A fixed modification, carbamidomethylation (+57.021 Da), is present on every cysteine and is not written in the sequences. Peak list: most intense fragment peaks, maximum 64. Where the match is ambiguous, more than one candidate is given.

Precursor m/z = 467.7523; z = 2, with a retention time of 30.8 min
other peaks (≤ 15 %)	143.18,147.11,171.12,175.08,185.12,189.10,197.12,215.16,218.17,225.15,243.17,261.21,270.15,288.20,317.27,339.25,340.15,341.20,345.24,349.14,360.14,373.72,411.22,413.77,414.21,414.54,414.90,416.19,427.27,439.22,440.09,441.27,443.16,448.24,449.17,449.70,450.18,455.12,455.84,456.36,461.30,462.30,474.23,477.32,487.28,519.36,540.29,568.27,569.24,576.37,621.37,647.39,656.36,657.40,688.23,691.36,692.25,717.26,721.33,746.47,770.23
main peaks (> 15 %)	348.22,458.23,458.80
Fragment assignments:
  147.11 y1
  171.12 b2-H2O
  189.10 b2
  218.17 y2
  270.15 b3-H2O
  288.20 b3
  317.27 y3
  373.72 y7^2
  416.19 b4
  448.24 y4
  458.80 prec-H2O^2
  487.28 b5
  519.36 y5
  647.39 y6
  717.26 b7
  746.47 y7
Possible identities:
- STVQAMVAK (confidence 0.98)
PTMs: none
Intensity explained: 44%
Bonds covered: 7 of 8
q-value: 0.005
From protein: UMP-CMP kinase (AB1Y20_009247, A0AB34K0W9)
Protein's organism: Prymnesium parvum
Observed mass: 933.490 Da
Order not fixed by the main ion series: S1-T2

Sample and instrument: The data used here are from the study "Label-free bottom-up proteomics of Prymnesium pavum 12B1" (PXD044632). The sample material stems from Prymnesium parvum. Experimental condition: strain: 12B1; material: lyophilized cell pellet; extract: tryptic peptides (urea/SDS lysate). Cleavage enzyme: trypsin. The spectra come from Orbitrap Fusion, and fragmentation was by CID. Low-resolution MS/MS; allow 0.5 m/z on fragment masses.